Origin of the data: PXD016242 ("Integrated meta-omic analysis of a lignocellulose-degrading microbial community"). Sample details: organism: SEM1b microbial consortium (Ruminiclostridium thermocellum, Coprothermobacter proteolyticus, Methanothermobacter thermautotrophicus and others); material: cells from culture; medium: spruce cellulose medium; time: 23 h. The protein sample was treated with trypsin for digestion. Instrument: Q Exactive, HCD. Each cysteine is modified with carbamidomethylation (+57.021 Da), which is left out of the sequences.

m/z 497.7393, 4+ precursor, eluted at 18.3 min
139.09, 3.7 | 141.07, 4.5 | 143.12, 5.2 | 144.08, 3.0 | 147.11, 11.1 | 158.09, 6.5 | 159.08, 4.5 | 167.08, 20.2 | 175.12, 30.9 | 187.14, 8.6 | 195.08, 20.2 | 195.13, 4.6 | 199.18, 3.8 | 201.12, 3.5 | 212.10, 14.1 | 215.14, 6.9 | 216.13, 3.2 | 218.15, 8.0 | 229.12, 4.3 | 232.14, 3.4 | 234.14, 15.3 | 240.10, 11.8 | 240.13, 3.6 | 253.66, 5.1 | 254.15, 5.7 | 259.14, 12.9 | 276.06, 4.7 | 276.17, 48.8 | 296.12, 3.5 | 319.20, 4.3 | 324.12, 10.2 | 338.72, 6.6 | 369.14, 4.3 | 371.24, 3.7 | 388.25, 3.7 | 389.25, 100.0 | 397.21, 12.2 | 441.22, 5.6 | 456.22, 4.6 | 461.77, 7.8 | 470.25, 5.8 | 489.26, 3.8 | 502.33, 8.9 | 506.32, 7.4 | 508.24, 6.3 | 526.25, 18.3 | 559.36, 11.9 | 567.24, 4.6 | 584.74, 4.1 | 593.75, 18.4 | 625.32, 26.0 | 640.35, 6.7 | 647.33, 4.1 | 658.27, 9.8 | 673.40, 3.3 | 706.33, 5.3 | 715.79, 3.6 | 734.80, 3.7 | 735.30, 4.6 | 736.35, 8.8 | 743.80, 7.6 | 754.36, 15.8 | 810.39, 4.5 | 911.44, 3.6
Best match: GTLTHHYTCDENGLITR 99%
Formula: C83H130N26O29S
Theoretical neutral mass: 1986.9218 Da
Share of listed intensity explained: 52%
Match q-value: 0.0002
Precursor neutral mass: 1986.928 Da
Matched peaks: {"175.12": "y1 +R", "276.17": "y2 +T", "389.25": "y3 +I", "195.13": "y3(2+)", "502.33": "y4 +L", "559.36": "y5 +G", "673.40": "y6 +N", "159.08": "b2 +GT", "647.33": "b6", "810.39": "b7 +Y", "911.44": "b8 +T", "456.22": "b8(2+)", "593.75": "b10(2+) +CD", "658.27": "b11(2+) +E", "743.80": "b13(2+) +NG", "158.09": "y1-NH3", "259.14": "y2-NH3", "371.24": "y3-H2O", "141.07": "b2-H2O", "254.15": "b3-H2O", "584.74": "b10-H2O(2+)", "734.80": "b13-H2O(2+)", "735.30": "b13-NH3(2+)", "187.14": "internal TL-CO", "215.14": "internal TL", "276.06": "internal CD", "489.26": "internal LTHH"}